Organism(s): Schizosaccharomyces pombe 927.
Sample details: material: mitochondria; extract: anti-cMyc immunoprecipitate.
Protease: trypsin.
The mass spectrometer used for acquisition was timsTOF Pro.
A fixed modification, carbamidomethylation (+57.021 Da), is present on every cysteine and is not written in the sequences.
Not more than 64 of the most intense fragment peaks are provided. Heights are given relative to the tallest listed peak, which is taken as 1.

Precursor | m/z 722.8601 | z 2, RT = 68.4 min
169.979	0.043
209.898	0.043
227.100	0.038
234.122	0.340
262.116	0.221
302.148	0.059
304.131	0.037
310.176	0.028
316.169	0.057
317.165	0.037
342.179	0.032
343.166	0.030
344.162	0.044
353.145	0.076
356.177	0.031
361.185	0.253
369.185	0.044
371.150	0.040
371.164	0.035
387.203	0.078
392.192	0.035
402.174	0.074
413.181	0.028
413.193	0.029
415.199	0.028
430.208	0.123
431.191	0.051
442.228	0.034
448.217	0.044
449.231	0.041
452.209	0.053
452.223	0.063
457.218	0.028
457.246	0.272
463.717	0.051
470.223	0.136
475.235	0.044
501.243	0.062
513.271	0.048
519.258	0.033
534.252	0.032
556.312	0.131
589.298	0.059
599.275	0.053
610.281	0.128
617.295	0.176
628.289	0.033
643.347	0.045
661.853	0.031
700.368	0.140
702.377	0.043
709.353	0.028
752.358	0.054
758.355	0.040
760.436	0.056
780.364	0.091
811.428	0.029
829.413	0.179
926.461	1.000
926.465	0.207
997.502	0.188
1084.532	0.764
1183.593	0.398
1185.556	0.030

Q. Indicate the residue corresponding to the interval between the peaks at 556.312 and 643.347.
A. It works out to 87.035, which fits serine (S) (residue mass 87.032).

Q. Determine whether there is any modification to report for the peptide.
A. No modification to report.

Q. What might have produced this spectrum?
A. NFVSAPEGSVFYK 0.99

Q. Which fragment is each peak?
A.
234.122,a2+
262.116,b2+
310.176,y2+
342.179,y6-NH3++
344.162,b3-NH3+
361.185,b3+
430.208,b4-H2O+
431.191,b4-NH3+
448.217,b4+
457.246,y3+
470.223,internal PEGSV
501.243,b5-H2O+
519.258,b5+
534.252,y10-NH3++
556.312,y4+
599.275,b6-NH3+
617.295,internal PEGSVF
643.347,y5+
700.368,y6+
829.413,y7+
926.461,y8+
997.502,y9+
1084.532,y10+
1183.593,y11+

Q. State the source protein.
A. Endoplasmic reticulum transmembrane helix translocase (cta4, O14072), residues 564 to 576.

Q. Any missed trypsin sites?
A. No.

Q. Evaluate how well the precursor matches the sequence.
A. Calculated m/z 722.8590 implies an error of +1.5 ppm.